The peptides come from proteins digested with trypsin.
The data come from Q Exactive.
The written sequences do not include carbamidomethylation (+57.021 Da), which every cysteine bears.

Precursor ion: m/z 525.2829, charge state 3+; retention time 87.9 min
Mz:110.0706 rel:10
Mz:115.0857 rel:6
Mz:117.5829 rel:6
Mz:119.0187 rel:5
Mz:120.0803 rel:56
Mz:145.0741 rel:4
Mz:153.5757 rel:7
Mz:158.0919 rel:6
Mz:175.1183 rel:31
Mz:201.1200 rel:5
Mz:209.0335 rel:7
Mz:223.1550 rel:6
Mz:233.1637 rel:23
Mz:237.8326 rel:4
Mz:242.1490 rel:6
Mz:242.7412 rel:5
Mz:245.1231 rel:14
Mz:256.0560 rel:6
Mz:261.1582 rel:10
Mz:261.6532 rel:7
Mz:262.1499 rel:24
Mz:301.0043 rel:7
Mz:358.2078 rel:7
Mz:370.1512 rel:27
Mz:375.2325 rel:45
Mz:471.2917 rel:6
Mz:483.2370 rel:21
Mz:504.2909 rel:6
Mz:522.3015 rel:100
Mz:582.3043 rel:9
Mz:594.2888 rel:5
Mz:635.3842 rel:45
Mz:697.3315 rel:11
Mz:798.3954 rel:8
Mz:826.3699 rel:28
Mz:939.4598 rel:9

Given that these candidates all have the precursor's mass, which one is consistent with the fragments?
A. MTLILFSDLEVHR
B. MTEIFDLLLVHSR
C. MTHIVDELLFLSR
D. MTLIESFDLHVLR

C, MTHIVDELLFLSR. Matches among the b and y ions: 1 for A, 2 for B, 12 for C and 2 for D.

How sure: 99%
Fragment ions: immonium H at 110.07; immonium F at 120.08; y1-NH3+ at 158.09; y1+ at 175.12; internal LF-CO at 233.16; y2-NH3+ at 245.12; internal LF at 261.16; y4++ at 261.65; y2+ at 262.15; y3-NH3+ at 358.21; b3+ at 370.15; y3+ at 375.23; b4+ at 483.24; y4-H2O+ at 504.29; y4+ at 522.30; b5+ at 582.30; y5+ at 635.38; b6+ at 697.33; b7+ at 826.37; b8+ at 939.46